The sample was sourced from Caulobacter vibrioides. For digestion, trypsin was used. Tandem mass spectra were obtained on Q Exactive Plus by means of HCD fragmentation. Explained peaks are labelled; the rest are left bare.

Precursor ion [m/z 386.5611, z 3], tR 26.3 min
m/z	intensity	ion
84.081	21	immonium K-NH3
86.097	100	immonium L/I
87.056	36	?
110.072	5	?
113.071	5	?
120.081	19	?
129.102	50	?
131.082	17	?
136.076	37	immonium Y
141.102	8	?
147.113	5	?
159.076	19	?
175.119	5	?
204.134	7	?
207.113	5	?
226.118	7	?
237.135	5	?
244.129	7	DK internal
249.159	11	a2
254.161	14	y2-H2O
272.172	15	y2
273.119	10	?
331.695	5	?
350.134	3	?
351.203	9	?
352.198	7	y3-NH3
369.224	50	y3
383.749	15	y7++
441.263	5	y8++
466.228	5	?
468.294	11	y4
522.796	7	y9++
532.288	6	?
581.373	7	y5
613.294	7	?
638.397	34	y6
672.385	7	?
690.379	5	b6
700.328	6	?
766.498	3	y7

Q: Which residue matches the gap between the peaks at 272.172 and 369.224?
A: Peak-to-peak difference 97.052; matches proline (P), residue mass 97.053.

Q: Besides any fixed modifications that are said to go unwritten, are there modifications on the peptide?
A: Nope.

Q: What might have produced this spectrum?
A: LYDKGLVPRP (prob. 99%)